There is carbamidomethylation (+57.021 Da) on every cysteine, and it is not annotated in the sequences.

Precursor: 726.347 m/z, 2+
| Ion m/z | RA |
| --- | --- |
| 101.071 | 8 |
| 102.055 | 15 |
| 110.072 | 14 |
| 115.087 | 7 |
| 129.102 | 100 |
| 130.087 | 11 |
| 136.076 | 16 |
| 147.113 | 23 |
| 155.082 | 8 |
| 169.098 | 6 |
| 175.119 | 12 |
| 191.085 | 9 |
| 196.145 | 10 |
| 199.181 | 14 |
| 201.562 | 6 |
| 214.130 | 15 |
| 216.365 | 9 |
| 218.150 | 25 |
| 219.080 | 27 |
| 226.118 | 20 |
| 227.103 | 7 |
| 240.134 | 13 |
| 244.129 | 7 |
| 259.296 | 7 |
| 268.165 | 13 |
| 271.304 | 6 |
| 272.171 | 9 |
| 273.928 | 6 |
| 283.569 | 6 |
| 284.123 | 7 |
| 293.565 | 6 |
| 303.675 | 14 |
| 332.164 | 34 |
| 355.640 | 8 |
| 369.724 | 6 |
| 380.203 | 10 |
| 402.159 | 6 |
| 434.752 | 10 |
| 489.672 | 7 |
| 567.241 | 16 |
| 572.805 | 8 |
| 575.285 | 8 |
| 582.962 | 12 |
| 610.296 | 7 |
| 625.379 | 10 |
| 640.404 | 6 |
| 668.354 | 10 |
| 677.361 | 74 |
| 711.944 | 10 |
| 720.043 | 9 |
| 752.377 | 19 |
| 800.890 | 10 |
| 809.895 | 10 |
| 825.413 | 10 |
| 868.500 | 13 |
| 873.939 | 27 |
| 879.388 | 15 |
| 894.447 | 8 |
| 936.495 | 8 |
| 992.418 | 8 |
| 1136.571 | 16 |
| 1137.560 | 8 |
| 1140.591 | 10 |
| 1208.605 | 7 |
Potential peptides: none found
Precursor neutral mass: 1450.679 Da

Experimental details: The sample originates from Homo sapiens. Conditions of this sample: material: cultured cells (cell line). For these measurements the instrument was Q Exactive HF.